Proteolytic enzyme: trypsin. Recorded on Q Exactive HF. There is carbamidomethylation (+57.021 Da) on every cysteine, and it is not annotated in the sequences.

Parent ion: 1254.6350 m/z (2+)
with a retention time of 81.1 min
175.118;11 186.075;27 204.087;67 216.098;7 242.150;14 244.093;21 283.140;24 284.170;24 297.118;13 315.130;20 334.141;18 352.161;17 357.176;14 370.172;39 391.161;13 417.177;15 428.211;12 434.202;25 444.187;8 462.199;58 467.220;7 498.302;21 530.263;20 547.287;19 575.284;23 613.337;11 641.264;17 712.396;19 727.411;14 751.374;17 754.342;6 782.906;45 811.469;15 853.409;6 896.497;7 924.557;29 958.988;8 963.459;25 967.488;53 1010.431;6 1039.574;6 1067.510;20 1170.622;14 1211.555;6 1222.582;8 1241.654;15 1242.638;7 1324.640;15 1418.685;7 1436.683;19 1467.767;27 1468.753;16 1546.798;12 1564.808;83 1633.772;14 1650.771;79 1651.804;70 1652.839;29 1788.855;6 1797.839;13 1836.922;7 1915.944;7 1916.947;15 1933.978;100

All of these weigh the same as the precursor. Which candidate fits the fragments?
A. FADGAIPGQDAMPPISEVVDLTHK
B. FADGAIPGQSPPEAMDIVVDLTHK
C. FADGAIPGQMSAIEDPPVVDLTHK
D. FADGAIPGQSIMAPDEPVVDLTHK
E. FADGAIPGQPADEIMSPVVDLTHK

B: FADGAIPGQSPPEAMDIVVDLTHK. Compare the matched b and y ions: 13 for A, 19 for B, 13 for C, 15 for D and 13 for E.

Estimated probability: 90%
Assignments:
1933.978	y(18)
1564.808	y(14)
462.199	b(5)
967.488	y(18)^2
782.906	y(14)^2
370.172	internal-PGQS
924.557	y(8)
1467.767	y(13)
434.202	a(5)
283.140	internal-PGQ
284.170	y(2)
575.284	b(6)
244.093	internal-ADG
498.302	y(4)
315.130	internal-ADGA
547.287	a(6)
712.396	y(6)
334.141	b(3)
641.264	internal-PPEAMD
1241.654	y(11)
811.469	y(7)
1916.947	y(18)-NH3
1170.622	y(10)
242.150	internal-GAI
357.176	internal-DGAI
391.161	b(4)
1546.798	y(14)-H2O
613.337	y(5)
958.988	y(18)-NH3^2
444.187	b(5)-H2O
1836.922	y(17)
1915.944	y(18)-H2O
216.098	internal-QS
1039.574	y(9)